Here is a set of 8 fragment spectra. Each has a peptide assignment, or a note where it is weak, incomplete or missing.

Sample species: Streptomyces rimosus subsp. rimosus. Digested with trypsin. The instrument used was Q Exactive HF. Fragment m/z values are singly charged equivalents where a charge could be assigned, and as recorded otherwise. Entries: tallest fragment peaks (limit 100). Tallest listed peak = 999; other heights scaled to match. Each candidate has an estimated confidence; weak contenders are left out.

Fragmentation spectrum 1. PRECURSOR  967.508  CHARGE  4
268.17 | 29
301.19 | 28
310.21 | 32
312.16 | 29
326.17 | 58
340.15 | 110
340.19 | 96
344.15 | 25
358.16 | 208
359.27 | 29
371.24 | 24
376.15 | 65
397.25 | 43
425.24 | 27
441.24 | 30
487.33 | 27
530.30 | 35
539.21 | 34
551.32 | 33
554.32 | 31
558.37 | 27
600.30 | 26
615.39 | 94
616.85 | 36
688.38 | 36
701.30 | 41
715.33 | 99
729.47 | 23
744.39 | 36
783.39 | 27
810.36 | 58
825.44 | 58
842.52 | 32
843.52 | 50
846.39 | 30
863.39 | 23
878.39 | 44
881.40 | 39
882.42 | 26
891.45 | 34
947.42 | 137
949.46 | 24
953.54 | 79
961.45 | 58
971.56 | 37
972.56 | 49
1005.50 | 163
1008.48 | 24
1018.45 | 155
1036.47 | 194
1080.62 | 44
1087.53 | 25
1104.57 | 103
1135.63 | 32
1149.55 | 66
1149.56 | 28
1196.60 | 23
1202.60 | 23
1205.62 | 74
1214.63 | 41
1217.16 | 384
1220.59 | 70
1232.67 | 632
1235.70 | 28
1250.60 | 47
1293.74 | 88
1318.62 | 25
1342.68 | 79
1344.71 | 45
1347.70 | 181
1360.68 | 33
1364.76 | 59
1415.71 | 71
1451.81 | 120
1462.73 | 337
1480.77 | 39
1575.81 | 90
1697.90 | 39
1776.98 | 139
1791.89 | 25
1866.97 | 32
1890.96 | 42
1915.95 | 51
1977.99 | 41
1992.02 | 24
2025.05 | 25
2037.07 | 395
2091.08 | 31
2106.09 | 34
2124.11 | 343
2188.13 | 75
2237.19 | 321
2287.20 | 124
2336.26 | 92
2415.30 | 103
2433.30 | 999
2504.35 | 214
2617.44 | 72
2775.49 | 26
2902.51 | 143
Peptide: TLPELPYDYSALAPVISPEIIELHHDKHHAAYVK
Est. probability: 0.99
From protein: Superoxide dismutase (sodF1, A0ABY3Z643)
Termini: one end was not made by the enzyme
Explained peaks:
  268.17 internal APV
  310.21 internal PVI
  340.19 internal LPE
  376.15 internal PYD
  397.25 internal PVIS
  441.24 b4
  539.21 internal PYDY
  551.32 y5
  554.32 b5
  600.30 internal PELPY
  688.38 y6
  715.33 internal PELPYD
  825.44 y7
  953.54 y8
  1205.62 y10
  1217.16 y21^2+
  1250.60 b11
  1342.68 y11
  1697.90 y14
  2037.07 y17
  2106.09 y18-H2O
  2124.11 y18
  2237.19 y19
  2336.26 y20
  2415.30 y21-H2O
  2433.30 y21
  2504.35 y22
  2617.44 y23
  2775.49 y25

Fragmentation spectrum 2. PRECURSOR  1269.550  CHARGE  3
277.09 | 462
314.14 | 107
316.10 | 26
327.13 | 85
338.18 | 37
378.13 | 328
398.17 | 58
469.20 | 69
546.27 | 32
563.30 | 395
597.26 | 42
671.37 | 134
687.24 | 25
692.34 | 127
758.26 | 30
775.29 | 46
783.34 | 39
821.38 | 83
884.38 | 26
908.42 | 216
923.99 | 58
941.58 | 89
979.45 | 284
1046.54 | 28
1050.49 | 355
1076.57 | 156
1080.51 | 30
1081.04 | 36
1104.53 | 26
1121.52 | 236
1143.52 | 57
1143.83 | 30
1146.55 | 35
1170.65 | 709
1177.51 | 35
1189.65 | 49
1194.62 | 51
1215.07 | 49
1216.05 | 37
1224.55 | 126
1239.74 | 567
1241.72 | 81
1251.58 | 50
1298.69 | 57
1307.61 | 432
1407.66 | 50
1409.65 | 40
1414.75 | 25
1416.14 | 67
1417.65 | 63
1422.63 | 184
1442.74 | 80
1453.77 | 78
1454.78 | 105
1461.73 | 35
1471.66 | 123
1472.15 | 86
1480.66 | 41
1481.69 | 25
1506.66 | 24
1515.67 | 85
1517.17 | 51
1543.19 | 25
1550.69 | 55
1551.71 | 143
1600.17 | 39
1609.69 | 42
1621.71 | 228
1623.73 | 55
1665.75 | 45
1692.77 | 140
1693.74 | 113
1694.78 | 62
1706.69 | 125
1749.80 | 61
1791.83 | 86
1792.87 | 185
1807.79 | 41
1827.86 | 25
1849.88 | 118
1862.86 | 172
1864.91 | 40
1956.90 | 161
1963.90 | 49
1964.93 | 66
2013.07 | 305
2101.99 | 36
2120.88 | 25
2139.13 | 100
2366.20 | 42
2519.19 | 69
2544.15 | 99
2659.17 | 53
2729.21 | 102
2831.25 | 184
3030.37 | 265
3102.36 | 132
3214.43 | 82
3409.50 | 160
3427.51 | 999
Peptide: M(ox)ETPDNAAQTADDAQEHTGIAAQDWAAASEEPQYR isolated at M+2
Est. probability: 0.99
From protein: Ferritin-like domain-containing protein (SRIMR7_13695, A0ABY3Z0C8)
Explained peaks:
  277.09 b2
  314.14 b3-CH4SO
  327.13 internal PDN
  338.18 y2
  378.13 b3
  398.17 internal PDNA
  469.20 internal PDNAA
  546.27 y4-NH3
  563.30 y4
  597.26 internal PDNAAQ
  687.24 b6-NH3
  692.34 y5
  758.26 b7-NH3
  775.29 b7
  821.38 y6
  908.42 y7
  979.45 y8
  1050.49 y9
  1121.52 y10
  1215.07 y22^2+
  1307.61 y11
  1416.14 y26^2+
  1422.63 y12
  1471.66 y27-NH3^2+
  1472.15 y27-NH3^2+ 13C
  1506.66 y28-H2O^2+
  1515.67 y28^2+
  1550.69 y13
  1551.71 y13 13C
  1621.71 y14
  1665.75 y31^2+
  1692.77 y15
  1862.86 y17
  1963.90 y18
  1964.93 y18 13C
  2544.15 y23
  2659.17 y24
  2831.25 y26
  3030.37 y28
  3409.50 y32-H2O
  3427.51 y32

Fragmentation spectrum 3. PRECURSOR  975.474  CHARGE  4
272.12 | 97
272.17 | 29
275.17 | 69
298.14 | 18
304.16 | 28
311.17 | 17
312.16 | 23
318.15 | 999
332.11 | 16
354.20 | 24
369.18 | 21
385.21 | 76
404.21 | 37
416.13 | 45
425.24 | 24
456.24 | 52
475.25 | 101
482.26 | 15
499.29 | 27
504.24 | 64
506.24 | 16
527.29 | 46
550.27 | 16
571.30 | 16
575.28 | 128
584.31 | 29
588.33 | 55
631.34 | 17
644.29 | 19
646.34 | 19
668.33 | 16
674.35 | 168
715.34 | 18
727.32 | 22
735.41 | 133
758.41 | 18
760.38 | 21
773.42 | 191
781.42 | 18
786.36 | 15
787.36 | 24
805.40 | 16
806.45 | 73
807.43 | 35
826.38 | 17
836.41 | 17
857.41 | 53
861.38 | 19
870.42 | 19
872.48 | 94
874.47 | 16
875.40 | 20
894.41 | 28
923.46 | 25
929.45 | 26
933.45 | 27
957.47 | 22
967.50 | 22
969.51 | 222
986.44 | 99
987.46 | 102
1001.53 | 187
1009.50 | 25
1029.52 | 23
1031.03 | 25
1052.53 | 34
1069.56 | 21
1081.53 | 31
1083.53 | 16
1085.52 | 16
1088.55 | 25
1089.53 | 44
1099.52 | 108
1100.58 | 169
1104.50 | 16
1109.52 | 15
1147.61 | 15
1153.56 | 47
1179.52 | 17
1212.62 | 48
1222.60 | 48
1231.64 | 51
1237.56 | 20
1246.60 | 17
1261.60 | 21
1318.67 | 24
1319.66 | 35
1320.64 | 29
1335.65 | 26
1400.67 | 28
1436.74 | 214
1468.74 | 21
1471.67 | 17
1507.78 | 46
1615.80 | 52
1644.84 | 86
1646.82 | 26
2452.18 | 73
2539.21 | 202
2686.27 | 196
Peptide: ALAEAAGSDAELLFSFEDSETVHAPAEAVYAFLAEAGK isolated at M+1
Est. probability: 0.99
From protein: Polyketide cyclase (SRIMR7_02440, A0ABY3YTB5)
Explained peaks:
  272.12 internal AEA
  275.17 y3
  298.14 internal PAE
  332.11 internal EDS
  369.18 internal APAE
  385.21 b4
  404.21 y4
  456.24 b5
  475.25 y5
  499.29 a6
  527.29 b6
  571.30 y6-NH3
  584.31 b7
  588.33 y6
  735.41 y7
  786.36 b9
  787.36 b9 13C
  806.45 y8
  857.41 b10
  872.48 y17^2+
  957.47 y37^4+
  969.51 y9
  986.44 b11
  987.46 b11 13C
  1031.03 y20^2+
  1081.53 b12-H2O
  1088.55 y21^2+
  1099.52 b12
  1212.62 b13
  1261.60 y24-NH3^2+
  1436.74 y14
  1507.78 y15
  1644.84 y16
  2452.18 y23
  2539.21 y24
  2686.27 y25

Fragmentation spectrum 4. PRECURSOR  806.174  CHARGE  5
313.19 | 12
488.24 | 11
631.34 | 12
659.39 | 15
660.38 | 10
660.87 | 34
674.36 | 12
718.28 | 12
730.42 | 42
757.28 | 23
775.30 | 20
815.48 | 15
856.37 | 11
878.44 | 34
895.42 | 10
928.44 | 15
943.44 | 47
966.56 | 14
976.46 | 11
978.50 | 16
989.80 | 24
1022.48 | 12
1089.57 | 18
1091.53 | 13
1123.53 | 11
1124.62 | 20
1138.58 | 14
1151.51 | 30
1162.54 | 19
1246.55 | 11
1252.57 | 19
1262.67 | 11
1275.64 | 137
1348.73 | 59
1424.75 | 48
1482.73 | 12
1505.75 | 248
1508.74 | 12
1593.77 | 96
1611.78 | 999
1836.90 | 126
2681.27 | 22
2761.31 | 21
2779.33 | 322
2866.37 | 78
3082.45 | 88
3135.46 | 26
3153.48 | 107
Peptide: QSAN(deam)C(cam)VGGVADTSPGAWRPYDPAEDYHGTHVAGTIAAAR
Est. probability: 0.75
Could also be: Q(deam)SANC(cam)VGGVADTSPGAWRPYDPAEDYHGTHVAGTIAAAR 0.15
The doubt is over which residue is modified.
From protein: Thermophilic serine proteinase (SRIMR7_31970, A0ABY3Z8Z8)
Explained peaks under the best match:
  313.19 internal VGGV
  631.34 y13^2+
  659.39 y7
  718.28 b7
  730.42 y8
  757.28 b8-H2O
  775.30 b8
  856.37 b9-H2O
  966.56 y10
  976.46 y19^2+
  989.80 y28^3+
  1124.62 y12
  1424.75 y14
  1836.90 y18
  2761.31 y26-H2O
  2779.33 y26
  2866.37 y27
  3082.45 y29
  3135.46 y30-H2O
  3153.48 y30

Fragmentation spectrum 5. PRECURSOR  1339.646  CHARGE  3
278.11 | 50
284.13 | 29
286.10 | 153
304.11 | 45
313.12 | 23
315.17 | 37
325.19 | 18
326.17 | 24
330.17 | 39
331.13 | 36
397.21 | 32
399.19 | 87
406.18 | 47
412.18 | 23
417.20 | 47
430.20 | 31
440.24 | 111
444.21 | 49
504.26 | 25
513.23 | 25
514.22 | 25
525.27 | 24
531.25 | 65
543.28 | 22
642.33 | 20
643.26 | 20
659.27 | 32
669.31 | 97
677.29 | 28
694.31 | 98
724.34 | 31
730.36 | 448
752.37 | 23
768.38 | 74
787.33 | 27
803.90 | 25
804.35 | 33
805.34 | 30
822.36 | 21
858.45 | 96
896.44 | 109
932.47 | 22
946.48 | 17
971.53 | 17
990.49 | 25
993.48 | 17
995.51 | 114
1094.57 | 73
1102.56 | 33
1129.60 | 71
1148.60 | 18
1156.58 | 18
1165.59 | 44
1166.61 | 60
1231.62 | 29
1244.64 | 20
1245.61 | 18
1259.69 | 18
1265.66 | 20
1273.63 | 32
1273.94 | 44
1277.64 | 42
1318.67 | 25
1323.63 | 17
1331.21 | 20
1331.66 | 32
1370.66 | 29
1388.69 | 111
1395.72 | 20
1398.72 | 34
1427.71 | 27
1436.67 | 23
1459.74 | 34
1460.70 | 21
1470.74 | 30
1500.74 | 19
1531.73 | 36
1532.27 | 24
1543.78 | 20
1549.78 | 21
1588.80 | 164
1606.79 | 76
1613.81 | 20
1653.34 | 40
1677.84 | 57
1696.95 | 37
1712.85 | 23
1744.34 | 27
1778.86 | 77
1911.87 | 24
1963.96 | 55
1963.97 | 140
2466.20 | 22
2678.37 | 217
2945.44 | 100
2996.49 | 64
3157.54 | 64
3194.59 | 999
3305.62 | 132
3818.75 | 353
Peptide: DTSINYQPTGSGAGITTFLQGQTAFAGSDSALKPEEVEK isolated at M+1
Est. probability: 0.40
Could also be: DTSINYQPTGSGAGITTFLQ(deam)GQTAFAGSDSALKPEEVEK 0.25; anything else 0.35
A deamidated peptide is hard to tell from a heavier isotope of the unmodified one.
Explained peaks under the best match:
  278.11 internal NY
  286.10 b3-H2O
  304.11 b3
  315.17 internal SIN
  331.13 internal AGSD
  399.19 b4-H2O
  406.18 internal NYQ
  417.20 b4
  504.26 y4
  513.23 b5-H2O
  514.22 b5-NH3
  531.25 b5
  677.29 b6-NH3
  694.31 b6
  730.36 y6
  803.90 y15^2+
  804.35 b7-H2O
  805.34 b7-NH3
  822.36 b7
  858.45 y7
  971.53 y8
  1129.60 y10
  1244.64 y11
  1277.64 y24^2+
  1331.66 y12
  1370.66 y13-H2O
  1388.69 y13
  1459.74 y14
  1588.80 y15-H2O
  1606.79 y15
  1653.34 y33-NH3^2+
  1677.84 y16
  1778.86 y17
  1963.96 y19
  2996.49 y30
  3194.59 y32
  3305.62 y33-NH3

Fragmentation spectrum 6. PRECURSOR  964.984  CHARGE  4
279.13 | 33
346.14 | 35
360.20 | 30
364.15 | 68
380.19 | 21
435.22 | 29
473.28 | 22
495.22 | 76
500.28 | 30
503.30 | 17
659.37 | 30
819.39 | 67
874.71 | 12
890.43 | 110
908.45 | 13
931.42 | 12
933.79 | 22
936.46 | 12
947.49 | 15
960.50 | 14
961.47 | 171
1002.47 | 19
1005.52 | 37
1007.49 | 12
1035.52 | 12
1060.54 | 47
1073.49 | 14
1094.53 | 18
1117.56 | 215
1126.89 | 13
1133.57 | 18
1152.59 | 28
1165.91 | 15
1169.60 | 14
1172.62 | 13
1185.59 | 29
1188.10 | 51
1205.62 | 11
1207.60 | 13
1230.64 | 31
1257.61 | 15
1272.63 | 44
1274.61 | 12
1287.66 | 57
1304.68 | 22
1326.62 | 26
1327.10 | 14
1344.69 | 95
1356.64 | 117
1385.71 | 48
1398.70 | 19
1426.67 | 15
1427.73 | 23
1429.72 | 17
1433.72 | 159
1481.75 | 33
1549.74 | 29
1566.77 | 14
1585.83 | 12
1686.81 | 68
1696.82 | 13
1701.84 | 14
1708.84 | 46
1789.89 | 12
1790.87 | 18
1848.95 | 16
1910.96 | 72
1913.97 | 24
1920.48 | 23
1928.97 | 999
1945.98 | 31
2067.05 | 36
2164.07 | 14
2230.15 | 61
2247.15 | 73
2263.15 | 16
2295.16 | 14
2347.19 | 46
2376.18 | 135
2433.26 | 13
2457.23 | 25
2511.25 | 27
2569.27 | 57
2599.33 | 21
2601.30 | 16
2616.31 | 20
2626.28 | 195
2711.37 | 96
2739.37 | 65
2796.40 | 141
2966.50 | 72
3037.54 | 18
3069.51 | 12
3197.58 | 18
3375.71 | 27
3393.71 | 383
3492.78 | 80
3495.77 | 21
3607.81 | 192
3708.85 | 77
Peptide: FTDVPARPVGEAGTYLDRPGFQHGGIGVAAC(cam)WLGGAR isolated at M+1
Est. probability: 0.99
From protein: Acyl-CoA dehydrogenase, middle domain (SRIMR7_00525, A0ABY3YSB8)
Explained peaks:
  346.14 b3-H2O
  360.20 y4
  364.15 b3
  435.22 internal GTYL
  473.28 y5
  659.37 y6
  819.39 y7
  890.43 y8
  961.47 y9
  1060.54 y10
  1117.56 y11
  1169.60 b11
  1188.10 b22^2+
  1230.64 y12
  1287.66 y13
  1344.69 y14
  1398.70 b14
  1481.75 y15
  1789.89 b17
  1790.87 b17 13C
  1910.96 y19
  1928.97 b18-NH3
  1945.98 b18
  2067.05 y20
  2164.07 y21-H2O
  2247.15 b21
  2295.16 y22
  2569.27 b24
  2616.31 y25
  2626.28 b25
  2711.37 a26
  2739.37 b26
  2796.40 b27
  2966.50 b29
  3037.54 b30
  3069.51 y30
  3197.58 b31
  3375.71 y33-H2O
  3393.71 y33
  3492.78 y34
  3607.81 y35
  3708.85 y36

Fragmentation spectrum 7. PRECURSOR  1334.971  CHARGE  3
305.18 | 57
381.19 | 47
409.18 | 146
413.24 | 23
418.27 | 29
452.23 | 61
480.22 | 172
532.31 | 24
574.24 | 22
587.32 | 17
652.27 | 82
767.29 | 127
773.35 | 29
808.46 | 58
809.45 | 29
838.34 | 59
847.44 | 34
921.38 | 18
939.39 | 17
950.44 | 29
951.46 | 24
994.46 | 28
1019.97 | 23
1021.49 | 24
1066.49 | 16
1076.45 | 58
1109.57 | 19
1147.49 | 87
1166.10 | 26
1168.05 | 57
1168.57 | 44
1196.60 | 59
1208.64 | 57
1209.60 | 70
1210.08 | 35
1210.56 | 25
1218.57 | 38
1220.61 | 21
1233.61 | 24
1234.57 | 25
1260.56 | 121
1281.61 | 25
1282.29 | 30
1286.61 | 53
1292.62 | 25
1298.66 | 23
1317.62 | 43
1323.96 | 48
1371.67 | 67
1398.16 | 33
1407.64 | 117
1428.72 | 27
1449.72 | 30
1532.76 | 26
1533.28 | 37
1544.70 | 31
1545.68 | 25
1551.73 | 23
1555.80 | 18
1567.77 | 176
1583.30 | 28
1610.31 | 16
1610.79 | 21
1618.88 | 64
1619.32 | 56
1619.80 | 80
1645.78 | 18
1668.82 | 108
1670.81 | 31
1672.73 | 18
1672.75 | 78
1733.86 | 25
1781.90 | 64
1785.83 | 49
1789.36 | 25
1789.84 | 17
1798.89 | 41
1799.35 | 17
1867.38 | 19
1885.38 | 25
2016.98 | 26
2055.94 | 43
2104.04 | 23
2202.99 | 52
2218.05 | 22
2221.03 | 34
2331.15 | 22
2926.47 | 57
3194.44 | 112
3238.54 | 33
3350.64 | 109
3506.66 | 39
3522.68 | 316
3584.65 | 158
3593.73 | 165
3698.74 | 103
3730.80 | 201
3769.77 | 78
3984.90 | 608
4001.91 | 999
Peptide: unassigned

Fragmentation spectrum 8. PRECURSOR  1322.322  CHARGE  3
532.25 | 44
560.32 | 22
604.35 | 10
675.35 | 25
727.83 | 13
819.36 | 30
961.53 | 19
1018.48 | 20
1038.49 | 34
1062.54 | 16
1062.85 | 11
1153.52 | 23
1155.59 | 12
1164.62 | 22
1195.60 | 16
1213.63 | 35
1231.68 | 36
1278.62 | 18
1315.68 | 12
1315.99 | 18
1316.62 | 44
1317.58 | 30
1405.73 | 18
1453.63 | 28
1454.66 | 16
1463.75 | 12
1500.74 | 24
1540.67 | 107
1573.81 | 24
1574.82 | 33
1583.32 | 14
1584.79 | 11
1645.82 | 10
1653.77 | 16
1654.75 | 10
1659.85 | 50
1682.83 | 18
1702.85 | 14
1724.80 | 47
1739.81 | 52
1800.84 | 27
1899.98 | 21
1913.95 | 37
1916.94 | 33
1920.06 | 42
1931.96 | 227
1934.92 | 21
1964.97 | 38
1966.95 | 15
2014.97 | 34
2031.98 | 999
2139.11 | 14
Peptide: GAGAELN(deam)GQPLRPGSPAPGAVLEVAISHYDFTDDEQKR isolated at M+1
Est. probability: 0.75
Could also be: GAGAELNGQPLRPGSPAPGAVLEVAISHYDFTDDEQKR isolated at M+2 0.10; anything else 0.15
A deamidated peptide is hard to tell from a heavier isotope of the unmodified one.
From protein: inositol-phosphate phosphatase (suhB1, A0ABY3YVV2)
Explained peaks under the best match:
  560.32 y4
  675.35 y5
  1038.49 y8
  1062.54 b23-NH3^2+
  1153.52 y9
  1195.60 y21^2+
  1315.68 b28-H2O^2+
  1315.99 prec-H2O^3+
  1316.62 y10
  1453.63 y11
  1454.66 y11 13C
  1463.75 b30^2+
  1540.67 y12
  1574.82 b17
  1583.32 y29^2+
  1653.77 y13
  1654.75 y13 13C
  1702.85 b34^2+
  1724.80 y14
  1934.92 y16-H2O